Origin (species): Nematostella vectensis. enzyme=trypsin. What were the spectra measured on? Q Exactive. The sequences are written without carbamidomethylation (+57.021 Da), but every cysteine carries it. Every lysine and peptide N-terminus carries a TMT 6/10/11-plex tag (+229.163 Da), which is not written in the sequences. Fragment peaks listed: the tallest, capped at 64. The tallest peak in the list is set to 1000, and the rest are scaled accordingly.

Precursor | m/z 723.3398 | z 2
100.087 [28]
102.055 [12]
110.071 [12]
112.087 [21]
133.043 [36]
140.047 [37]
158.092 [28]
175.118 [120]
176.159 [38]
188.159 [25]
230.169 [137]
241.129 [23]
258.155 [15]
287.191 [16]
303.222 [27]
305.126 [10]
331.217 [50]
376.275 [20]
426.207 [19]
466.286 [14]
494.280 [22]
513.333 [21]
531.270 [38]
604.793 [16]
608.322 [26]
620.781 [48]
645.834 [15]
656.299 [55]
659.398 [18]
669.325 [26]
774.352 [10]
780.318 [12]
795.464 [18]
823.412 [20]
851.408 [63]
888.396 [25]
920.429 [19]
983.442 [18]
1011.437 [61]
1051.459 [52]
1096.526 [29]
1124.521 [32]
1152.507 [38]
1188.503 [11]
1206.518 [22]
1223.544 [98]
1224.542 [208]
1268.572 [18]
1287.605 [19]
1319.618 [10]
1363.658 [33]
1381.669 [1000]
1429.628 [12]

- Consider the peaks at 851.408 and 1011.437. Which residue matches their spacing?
  Subtraction gives 160.029, which matches the residue mass of cysteine (C) with carbamidomethylation (160.031).

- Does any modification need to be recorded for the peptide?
  Reportable modification: yes; oxidation on M8.

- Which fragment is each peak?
  y1 +R: 175.118
b1 +T: 331.217
b2 +Y: 494.280
b3 +N: 608.322
b5 +NE: 851.408
b6 +C: 1011.437
b7 +L: 1124.521
y1-NH3: 158.092
y2-CH4SO: 258.155
y2-NH3: 305.126
y4-CH4SO: 531.270
y6-CH4SO: 774.352
y7-CH4SO: 888.396
y8-CH4SO: 1051.459
a1: 303.222
a2: 466.286
a5: 823.412
a6: 983.442
a7: 1096.526
imm E: 102.055
imm R-NH3: 112.087
imm C(cam): 133.043
whole tag: 230.169

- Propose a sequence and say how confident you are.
  TYNNECLM[Oxidation]R - 99%

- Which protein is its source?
  Kazal-like domain-containing protein (NEMVEDRAFT_v1g652, A7S7C8), residues 19 to 27.